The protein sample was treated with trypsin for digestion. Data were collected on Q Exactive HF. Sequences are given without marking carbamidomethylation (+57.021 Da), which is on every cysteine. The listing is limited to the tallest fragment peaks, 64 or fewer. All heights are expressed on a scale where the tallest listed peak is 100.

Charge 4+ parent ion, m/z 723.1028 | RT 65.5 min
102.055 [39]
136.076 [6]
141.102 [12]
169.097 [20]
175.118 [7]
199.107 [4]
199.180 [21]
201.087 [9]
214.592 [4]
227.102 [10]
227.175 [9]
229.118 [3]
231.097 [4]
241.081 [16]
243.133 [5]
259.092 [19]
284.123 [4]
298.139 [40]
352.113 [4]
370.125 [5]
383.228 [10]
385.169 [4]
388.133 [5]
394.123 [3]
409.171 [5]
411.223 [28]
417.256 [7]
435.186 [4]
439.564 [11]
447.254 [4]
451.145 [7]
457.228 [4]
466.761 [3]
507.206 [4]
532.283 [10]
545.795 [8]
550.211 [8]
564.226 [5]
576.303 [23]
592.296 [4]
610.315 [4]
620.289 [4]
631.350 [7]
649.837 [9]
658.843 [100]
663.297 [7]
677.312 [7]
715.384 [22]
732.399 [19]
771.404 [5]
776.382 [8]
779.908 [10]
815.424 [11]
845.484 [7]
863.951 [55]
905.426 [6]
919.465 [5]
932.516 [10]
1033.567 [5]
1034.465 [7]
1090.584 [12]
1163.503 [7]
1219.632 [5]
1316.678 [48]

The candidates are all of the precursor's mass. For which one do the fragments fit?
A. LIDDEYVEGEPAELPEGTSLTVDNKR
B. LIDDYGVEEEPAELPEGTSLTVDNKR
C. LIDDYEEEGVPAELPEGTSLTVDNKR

Option B, LIDDYGVEEEPAELPEGTSLTVDNKR. b and y ions that find a matching peak: 25 for A, 29 for B and 25 for C.

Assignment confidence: very strong, 99%
Ions assigned: 102.055 = immonium E, 136.076 = immonium Y, 141.102 = internal PA-CO, 169.097 = internal PA, 175.118 = y1+, 199.107 = internal EP-CO, 199.180 = a2+, 201.087 = internal AE, 227.102 = internal EP, 227.175 = b2+, 229.118 = internal ID, 231.097 = internal EE-CO, 241.081 = internal EE-H2O, 243.133 = internal EL, 259.092 = internal EE, 284.123 = internal PEG, 298.139 = internal EPA, 370.125 = internal EEE-H2O, 385.169 = internal PEGT, 388.133 = internal EEE, 394.123 = internal DDY, 411.223 = internal PAEL, 417.256 = y3+, 435.186 = internal DYGV, 439.564 = y12+++, 451.145 = internal DDYG, 457.228 = b4+, 466.761 = y8++, 507.206 = internal IDDY, 532.283 = y4+, 545.795 = y10++, 576.303 = y16+++, 592.296 = a5+, 610.315 = y11++, 620.289 = b5+, 631.350 = y5+, 649.837 = y12-H2O++, 658.843 = y12++, 677.312 = b6+, 715.384 = y13++, 732.399 = y6+, 776.382 = b7+, 779.908 = y14++, 815.424 = y15++, 845.484 = y7+, 863.951 = y16++, 905.426 = b8+, 919.465 = y17-H2O++, 932.516 = y8+, 1033.567 = y9+, 1034.465 = b9+, 1090.584 = y10+, 1163.503 = b10+, 1219.632 = y11+, 1316.678 = y12+